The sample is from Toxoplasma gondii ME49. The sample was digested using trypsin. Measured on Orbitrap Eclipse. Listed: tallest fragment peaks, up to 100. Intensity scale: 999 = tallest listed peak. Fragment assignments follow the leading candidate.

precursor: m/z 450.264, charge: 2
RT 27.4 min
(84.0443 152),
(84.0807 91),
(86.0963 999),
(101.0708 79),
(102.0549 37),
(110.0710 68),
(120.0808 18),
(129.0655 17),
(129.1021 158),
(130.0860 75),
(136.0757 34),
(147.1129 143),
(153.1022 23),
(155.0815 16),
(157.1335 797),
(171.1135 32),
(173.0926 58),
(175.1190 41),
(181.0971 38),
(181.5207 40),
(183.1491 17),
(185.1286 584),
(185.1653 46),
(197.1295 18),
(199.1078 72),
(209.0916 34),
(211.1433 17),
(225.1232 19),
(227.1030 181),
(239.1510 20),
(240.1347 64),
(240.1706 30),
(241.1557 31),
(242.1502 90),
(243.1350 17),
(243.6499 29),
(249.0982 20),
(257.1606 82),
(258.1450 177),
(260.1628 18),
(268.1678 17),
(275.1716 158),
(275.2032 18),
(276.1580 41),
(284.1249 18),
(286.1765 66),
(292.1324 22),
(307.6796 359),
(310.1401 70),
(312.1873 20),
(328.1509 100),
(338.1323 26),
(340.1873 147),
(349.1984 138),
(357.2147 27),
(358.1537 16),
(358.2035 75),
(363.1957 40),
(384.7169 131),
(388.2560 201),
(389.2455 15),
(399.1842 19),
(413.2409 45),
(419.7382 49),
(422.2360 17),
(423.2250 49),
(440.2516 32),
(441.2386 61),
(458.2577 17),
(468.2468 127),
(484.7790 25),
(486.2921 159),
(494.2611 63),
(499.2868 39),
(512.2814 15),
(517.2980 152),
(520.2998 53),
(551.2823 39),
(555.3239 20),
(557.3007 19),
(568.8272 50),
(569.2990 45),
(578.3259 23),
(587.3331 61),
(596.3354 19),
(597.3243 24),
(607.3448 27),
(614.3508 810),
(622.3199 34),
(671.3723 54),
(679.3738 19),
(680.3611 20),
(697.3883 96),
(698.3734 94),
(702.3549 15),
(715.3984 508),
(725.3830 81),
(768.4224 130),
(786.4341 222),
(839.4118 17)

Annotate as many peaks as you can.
{"84.0443": "imm(E-H2O)", "84.0807": "imm(K-NH3)", "86.0963": "imm(L/I)", "101.0708": "imm(Q)", "102.0549": "imm(E)", "129.1021": "y1-H2O", "130.0860": "y1-NH3", "147.1129": "y1", "155.0815": "internal AT-H2O", "157.1335": "a2", "171.1135": "internal TP-CO", "173.0926": "internal AT", "181.0971": "internal TP-H2O", "185.1286": "b2", "199.1078": "internal TP", "209.0916": "internal PE-H2O", "225.1232": "internal EI-H2O", "227.1030": "internal PE", "242.1502": "internal IQ", "243.1350": "internal EI", "257.1606": "y2-H2O", "258.1450": "y2-NH3", "268.1678": "b3-H2O", "275.1716": "y2", "286.1765": "b3", "307.6796": "y5 2+", "310.1401": "internal TPE-H2O", "328.1509": "internal TPE", "340.1873": "internal PEI", "349.1984": "y6-H2O 2+", "358.2035": "y6 2+", "384.7169": "y7-H2O 2+", "388.2560": "y3", "468.2468": "internal PEIQ", "494.2611": "b5-H2O", "499.2868": "y4-H2O", "517.2980": "y4", "596.3354": "y5-H2O", "597.3243": "y5-NH3", "607.3448": "b6-H2O", "614.3508": "y5", "697.3883": "y6-H2O", "698.3734": "y6-NH3", "715.3984": "y6", "768.4224": "y7-H2O", "786.4341": "y7"}

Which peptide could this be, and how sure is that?
1. LATPEIQK [0.99]